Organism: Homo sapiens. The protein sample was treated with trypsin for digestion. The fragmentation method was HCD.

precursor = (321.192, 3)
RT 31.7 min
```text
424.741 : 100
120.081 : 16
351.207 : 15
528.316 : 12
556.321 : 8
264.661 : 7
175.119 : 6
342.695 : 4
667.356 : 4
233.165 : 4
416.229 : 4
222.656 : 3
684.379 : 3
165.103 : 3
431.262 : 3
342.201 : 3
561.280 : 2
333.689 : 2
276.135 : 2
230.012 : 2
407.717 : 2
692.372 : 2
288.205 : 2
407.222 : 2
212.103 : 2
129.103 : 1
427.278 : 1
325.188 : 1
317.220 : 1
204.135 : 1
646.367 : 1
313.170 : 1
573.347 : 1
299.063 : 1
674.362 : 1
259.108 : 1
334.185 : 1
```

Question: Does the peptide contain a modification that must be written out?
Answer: The answer is no.

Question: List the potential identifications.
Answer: IFQERLR
Match confidence: almost certain

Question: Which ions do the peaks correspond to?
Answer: 120.081: F immonium; 175.119: y1; 222.656: y3^2; 233.165: a2; 276.135: int(FQ); 288.205: y2; 342.201: y5-18^2; 342.695: y5-17^2; 351.207: y5^2; 416.229: y6-17^2; 424.741: y6^2; 427.278: y3-17; 556.321: y4-17; 561.280: int(FQER); 573.347: y4; 646.367: a5; 674.362: b5; 684.379: y5-17